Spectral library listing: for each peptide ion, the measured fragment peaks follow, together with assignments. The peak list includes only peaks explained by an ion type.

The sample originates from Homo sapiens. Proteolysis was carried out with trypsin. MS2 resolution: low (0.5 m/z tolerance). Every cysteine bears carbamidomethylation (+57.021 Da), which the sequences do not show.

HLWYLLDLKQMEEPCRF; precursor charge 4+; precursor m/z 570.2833
223.10 Th / 15 (a2)
251.09 Th / 37 (b2)
290.10 Th / 41 (y4++)
419.19 Th / 15 (b3-H2O or y6++)
437.17 Th / 20 (b3)
482.14 Th / 20 (y3)
579.23 Th / 100 (y4)
580.23 Th / 35 (y4 isotope)
600.28 Th / 63 (b4)
614.77 Th / 15 (y14+++)
669.33 Th / 16 (y10++)
708.29 Th / 55 (y5)
713.35 Th / 47 (b5)
714.32 Th / 22 (b5 isotope)
727.29 Th / 23 (y11++)
968.27 Th / 16 (y7)
1096.38 Th / 15 (y8)
Certainty: 0.99

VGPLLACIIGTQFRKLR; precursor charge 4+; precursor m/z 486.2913
175.11 Th / 10 (y1)
339.21 Th / 10 (a4)
367.20 Th / 8 (b4)
469.18 Th / 10 (b9++)
474.85 Th / 11 (y7++)
480.26 Th / 10 (b5)
503.25 Th / 100 (y8++)
523.29 Th / 6 (a6)
559.80 Th / 94 (y9++)
616.33 Th / 40 (y10++)
696.33 Th / 18 (y11++)
711.28 Th / 10 (b7)
732.25 Th / 16 (y12++)
788.82 Th / 9 (y13++)
824.36 Th / 6 (b8)
845.16 Th / 7 (y14++)
Certainty: 0.99